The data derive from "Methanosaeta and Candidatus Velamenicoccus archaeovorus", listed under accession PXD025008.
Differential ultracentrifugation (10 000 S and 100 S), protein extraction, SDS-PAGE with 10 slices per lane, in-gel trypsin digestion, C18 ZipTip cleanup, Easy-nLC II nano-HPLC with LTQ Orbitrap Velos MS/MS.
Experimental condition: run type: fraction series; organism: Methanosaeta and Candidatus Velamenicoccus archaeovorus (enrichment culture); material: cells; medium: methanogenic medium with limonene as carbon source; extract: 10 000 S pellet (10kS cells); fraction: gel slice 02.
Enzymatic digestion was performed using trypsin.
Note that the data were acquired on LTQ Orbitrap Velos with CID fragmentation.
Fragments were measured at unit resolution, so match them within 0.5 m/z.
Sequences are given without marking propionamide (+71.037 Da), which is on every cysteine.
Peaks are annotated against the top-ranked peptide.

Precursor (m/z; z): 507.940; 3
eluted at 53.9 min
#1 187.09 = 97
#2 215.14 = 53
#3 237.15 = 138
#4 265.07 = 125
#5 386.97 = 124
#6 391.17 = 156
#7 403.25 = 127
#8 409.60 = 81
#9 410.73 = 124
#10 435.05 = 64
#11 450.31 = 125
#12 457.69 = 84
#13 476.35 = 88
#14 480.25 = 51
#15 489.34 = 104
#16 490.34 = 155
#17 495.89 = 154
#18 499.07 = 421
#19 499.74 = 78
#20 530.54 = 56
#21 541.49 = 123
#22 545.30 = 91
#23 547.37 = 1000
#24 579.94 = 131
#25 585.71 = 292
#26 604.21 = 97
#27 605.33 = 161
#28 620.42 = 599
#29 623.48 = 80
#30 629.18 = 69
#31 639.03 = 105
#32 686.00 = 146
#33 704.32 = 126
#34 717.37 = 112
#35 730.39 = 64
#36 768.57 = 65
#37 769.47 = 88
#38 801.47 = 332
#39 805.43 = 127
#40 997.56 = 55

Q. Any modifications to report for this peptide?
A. No.

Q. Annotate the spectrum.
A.
237.15 a2
265.07 b2
403.25 y7(2+)
409.60 b7(2+)
450.31 b8-18(2+)
476.35 y4
604.21 b5
605.33 y5
620.42 y11-18(2+)
629.18 y11(2+)
704.32 y6
717.37 b6
805.43 y7
997.56 y9-18

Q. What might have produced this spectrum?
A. TYIEPLTVESLEK (prob. 0.99)

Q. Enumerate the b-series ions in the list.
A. b2, b5, b6 and b7.

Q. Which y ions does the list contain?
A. y4, y5, y6, y7 and y11.